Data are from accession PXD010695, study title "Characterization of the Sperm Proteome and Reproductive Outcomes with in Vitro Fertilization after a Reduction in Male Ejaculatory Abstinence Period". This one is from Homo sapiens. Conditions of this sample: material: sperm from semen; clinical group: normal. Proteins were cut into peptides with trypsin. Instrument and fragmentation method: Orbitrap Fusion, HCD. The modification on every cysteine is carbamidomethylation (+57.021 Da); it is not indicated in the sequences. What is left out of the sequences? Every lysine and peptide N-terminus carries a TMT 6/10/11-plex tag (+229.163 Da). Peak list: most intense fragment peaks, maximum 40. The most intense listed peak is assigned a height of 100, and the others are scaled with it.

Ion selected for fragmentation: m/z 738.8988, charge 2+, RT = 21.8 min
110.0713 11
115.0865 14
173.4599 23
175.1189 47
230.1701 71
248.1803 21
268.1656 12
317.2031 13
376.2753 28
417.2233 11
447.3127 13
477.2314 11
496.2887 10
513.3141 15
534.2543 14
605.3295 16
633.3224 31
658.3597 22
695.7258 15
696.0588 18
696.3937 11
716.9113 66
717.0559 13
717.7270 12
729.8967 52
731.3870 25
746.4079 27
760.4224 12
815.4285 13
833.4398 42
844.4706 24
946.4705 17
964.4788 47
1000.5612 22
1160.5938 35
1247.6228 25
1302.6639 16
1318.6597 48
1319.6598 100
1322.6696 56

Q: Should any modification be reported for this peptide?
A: No, there is none to report.

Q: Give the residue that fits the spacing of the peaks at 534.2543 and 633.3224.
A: The distance between the peaks is 99.0681, which fits the residue mass of valine (V), 99.0684.

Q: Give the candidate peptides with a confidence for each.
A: SCGVISMPVAAR, secure, 99%

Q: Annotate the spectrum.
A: 175.1189 (y1), 230.1701 (intact tag), 268.1656 (int PVA), 317.2031 (b1), 477.2314 (b2), 496.2887 (y5-NH3), 513.3141 (y5), 534.2543 (b3), 605.3295 (a4), 633.3224 (b4), 729.8967 (precursor-H2O^2), 731.3870 (y7), 746.4079 (b5), 815.4285 (b6-H2O), 833.4398 (b6), 844.4706 (y8), 946.4705 (b7-H2O), 964.4788 (b7), 1000.5612 (y10), 1160.5938 (b9), 1302.6639 (b11)

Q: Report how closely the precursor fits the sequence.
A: That is an error of +2.6 ppm, since the calculated m/z is 738.8968.